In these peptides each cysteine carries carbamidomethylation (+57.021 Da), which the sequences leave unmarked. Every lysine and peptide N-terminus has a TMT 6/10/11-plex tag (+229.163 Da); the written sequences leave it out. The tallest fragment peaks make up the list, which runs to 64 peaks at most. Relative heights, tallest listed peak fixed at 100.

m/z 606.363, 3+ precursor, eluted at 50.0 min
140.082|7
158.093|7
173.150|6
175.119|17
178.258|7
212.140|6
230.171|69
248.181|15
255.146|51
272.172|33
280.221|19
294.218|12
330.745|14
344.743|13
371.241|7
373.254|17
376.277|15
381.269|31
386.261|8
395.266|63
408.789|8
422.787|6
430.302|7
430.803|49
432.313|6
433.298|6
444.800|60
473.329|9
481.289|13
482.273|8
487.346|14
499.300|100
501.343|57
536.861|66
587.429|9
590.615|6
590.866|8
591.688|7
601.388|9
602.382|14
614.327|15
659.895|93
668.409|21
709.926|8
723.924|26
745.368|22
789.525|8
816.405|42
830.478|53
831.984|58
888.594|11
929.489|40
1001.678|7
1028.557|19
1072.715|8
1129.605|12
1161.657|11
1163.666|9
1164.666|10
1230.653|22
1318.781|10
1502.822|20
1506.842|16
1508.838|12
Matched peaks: y1 +R (175.119), y2 +P (272.172), y3 +V (371.241), y4 +Q (499.300), y5 +D (614.327), y6 +M (745.368), y7 +A (816.405), y8 +L (929.489), y9 +V (1028.557), y10 +T (1129.605), y11 +T (1230.653), b1 +K (587.429), b1++ (294.218), b2++ +T (344.743), b3 +T (789.525), b3++ (395.266), b4 +V (888.594), b4++ (444.800), b5 +L (1001.678), b5++ (501.343), b6 +A (1072.715), b6++ (536.861), b7++ +M (602.382), b8 +D (1318.781), b8++ (659.895), b9++ +Q (723.924), y1-NH3 (158.093), y2-NH3 (255.146), y4-H2O (481.289), y4-NH3 (482.273), b3-H2O++ (386.261), intact tag (230.171)
Candidate sequences:
1. KTTVLAMDQVPR	99%
Modified residues: only the fixed ones | Molecular formula: C74[13C]8H143N19[15N]2O22S | Calculated monoisotopic mass: 1816.0646 Da | Explained intensity: 66% | Cleavages seen: 11 of 11 | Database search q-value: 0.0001 | Order taken from the database: none

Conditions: Origin (species): Cricetulus griseus. Sample details: tmt channels: CHO-K1-IgG cells, CHL-YN-IgG cells, lung tissue (triplicates); fraction: 24. Enzyme used for proteolysis: trypsin. Setup: Orbitrap Fusion Lumos, HCD.